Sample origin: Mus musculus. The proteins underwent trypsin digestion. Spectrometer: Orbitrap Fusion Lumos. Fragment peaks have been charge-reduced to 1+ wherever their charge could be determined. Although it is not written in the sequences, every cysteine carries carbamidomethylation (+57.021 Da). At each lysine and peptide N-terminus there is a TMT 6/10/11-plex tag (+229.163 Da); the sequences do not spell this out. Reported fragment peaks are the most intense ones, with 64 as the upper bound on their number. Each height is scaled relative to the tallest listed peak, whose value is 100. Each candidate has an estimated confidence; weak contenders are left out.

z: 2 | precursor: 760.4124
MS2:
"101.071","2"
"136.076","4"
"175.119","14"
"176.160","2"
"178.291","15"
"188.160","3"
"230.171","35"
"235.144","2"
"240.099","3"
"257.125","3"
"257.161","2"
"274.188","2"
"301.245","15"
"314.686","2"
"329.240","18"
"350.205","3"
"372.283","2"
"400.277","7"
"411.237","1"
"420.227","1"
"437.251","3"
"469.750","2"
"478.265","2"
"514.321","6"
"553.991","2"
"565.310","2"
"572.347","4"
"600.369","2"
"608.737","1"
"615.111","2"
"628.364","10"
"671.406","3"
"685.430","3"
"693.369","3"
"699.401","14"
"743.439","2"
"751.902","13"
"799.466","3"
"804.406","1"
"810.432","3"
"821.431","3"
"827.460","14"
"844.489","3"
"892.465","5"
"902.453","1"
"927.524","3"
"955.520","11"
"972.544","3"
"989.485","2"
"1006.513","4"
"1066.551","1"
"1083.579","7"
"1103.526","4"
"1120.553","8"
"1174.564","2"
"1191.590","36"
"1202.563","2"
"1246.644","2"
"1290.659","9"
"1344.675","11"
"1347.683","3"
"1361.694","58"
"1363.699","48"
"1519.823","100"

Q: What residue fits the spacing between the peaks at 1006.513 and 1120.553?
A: With a residue mass of 114.043, asparagine (N) matches the gap of 114.040.

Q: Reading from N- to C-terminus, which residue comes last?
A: Arginine (R).

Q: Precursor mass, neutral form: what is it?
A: It comes to 1518.810 Da, via (m/z − 1.00728) × 2.

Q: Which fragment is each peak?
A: 1519.823 -> p, 1191.590 -> y10, 230.171 -> intact tag, 329.240 -> b1, 301.245 -> a1, 175.119 -> y1, 699.401 -> b5, 827.460 -> b6, 751.902 -> p-NH3 2+, 955.520 -> b7, 628.364 -> b4, 1120.553 -> y9, 1083.579 -> b8, 400.277 -> b2, 514.321 -> b3, 892.465 -> y7, 1103.526 -> y9-NH3, 136.076 -> immonium Y, 1006.513 -> y8, 693.369 -> y5, 821.431 -> y6, 671.406 -> a5, 799.466 -> a6, 437.251 -> y3, 927.524 -> a7, 810.432 -> b6-NH3, 989.485 -> y8-NH3, 1174.564 -> y10-NH3, 600.369 -> a4, 1246.644 -> b9, 565.310 -> y4, 257.161 -> y2-NH3, 101.071 -> immonium Q, 274.188 -> y2, 372.283 -> a2, 1066.551 -> b8-NH3, 420.227 -> y3-NH3, 804.406 -> y6-NH3

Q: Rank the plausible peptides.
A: VANNAQQQYVR
Est. probability: 0.99

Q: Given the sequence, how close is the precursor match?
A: By calculation the m/z is 760.4126, which means an error of -0.2 ppm.